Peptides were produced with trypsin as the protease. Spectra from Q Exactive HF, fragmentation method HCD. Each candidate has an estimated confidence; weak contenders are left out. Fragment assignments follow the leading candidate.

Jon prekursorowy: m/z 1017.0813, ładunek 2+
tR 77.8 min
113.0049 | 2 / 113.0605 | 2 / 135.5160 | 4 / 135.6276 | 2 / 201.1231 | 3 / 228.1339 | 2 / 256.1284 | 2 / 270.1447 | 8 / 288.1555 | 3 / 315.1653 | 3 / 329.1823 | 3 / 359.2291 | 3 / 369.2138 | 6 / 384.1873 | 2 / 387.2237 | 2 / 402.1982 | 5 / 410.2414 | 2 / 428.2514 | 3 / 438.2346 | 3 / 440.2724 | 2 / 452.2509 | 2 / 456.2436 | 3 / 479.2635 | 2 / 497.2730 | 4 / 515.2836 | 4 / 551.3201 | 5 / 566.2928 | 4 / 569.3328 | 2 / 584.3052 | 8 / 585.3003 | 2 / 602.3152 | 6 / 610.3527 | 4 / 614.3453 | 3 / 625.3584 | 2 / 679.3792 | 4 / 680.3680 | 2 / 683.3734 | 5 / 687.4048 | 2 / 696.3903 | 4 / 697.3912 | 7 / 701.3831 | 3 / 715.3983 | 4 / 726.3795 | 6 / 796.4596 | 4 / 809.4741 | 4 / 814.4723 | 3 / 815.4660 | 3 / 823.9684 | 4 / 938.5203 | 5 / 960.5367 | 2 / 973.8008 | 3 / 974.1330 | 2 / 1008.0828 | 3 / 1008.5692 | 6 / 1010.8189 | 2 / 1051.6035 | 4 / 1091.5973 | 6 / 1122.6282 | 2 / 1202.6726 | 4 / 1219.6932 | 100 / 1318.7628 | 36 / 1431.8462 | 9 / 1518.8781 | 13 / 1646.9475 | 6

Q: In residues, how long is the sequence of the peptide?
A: Its length is 19 residues.

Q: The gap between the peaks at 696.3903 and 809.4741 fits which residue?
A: The gap amounts to 113.0838; the matching residue is leucine or isoleucine (L/I) at residue mass 113.0841.

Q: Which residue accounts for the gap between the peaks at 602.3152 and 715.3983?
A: The interval measures 113.0831 and matches leucine or isoleucine (L/I), residue mass 113.0841.

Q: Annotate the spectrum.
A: 440.2724 is y3 +HRK, 625.3584 is y5 +NA, 696.3903 is y6 +A, 809.4741 is y7 +I, 938.5203 is y8 +E, 1051.6035 is y9 +L, 1122.6282 is y10 +A, 1219.6932 is y11 +P, 610.3527 is y11²⁺, 1318.7628 is y12 +V, 1431.8462 is y13 +I, 1518.8781 is y14 +S, 1646.9475 is y15 +Q, 823.9684 is y15²⁺, 960.5367 is y18²⁺ +SSV, 201.1231 is b2 +IS, 288.1555 is b3 +S, 387.2237 is b4 +V, 515.2836 is b5 +Q, 602.3152 is b6 +S, 715.3983 is b7 +I, 814.4723 is b8 +V, 1202.6726 is y11-NH3, 815.4660 is y15-NH3²⁺, 270.1447 is b3-H2O, 369.2138 is b4-H2O, 497.2730 is b5-H2O, 584.3052 is b6-H2O, 697.3912 is b7-H2O, 796.4596 is b8-H2O, 359.2291 is a4, 687.4048 is a7, 1008.0828 is prec-H2O²⁺, 1008.5692 is prec-NH3²⁺, 228.1339 is internal-VQ, 315.1653 is internal-SVQ, 329.1823 is internal-QSI, 402.1982 is internal-SSVQ, 428.2514 is internal-VQSI

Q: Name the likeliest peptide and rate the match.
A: ISSVQSIVPALEIANAHRK
Estimated probability: 0.99